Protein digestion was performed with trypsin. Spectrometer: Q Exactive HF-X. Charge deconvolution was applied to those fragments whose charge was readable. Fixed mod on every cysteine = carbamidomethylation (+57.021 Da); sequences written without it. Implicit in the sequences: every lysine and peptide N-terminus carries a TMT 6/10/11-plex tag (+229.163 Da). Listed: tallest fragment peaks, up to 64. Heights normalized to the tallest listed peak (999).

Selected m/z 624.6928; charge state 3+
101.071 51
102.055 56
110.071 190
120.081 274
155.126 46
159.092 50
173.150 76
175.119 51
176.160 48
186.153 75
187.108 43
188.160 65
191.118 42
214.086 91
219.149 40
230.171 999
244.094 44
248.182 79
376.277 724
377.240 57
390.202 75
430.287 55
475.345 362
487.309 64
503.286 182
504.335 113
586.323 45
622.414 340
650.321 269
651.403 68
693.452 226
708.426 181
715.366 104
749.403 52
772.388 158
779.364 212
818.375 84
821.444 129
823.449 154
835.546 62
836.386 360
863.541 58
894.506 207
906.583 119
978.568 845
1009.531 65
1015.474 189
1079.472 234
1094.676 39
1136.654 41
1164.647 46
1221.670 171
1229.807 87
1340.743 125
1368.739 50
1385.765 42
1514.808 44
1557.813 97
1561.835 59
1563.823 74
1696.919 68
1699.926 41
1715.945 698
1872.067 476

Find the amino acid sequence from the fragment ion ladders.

A precursor at m/z 624.6928 with charge 3+ means a neutral mass of 1871.057 Da.

y-ion series, C-terminus onward, starting at 19.018 (water plus a proton):
y1 376.277: +357.259 = K(+229.16)
y2 504.335: +128.058 = Q
y3 651.403: +147.068 = F
y4 708.426: +57.023 = G
y5 894.506: +186.080 = W
y6 1009.531: +115.025 = D
Last y -> MH+ (whole peptide): 862.53 = an unread stretch

b ions in order from the N-terminus, measured from a proton (1.007):
b1 377.240: +376.233 = F with the terminal +229.16
b3 863.541: +486.301 = a gap that could be E + K(+229.16)
b4 978.568: +115.027 = D
b5 1164.647: +186.079 = W
b6 1221.670: +57.023 = G
b7 1368.739: +147.069 = F
Subtract the last b ion from the whole peptide (MH+, less water): 485.31 = a gap that could be K(+229.16) + Q

These singly charged ions give only part of the sequence: F{486.301}DWGFQK.

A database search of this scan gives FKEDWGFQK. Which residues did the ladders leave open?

- K(tmt)E: calculated 486.300, observed 486.301
Calculated mass 1871.055 Da; observed 1871.057 Da.

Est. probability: 99%
Fragment assignments: Imm-Q (101.07), Imm-E (102.06), Imm-F (120.08), Imm-W (159.09), tag ion (230.17), y1 (376.28), b1 (377.24), y2-NH3 (487.31), y2 (504.34), y3 (651.40), y4 (708.43), a3 (835.55), b3 (863.54), y5 (894.51), b4 (978.57), y6 (1009.53), a5 (1136.65), b5 (1164.65), b6 (1221.67), a7 (1340.74), b7 (1368.74), parent (1872.07)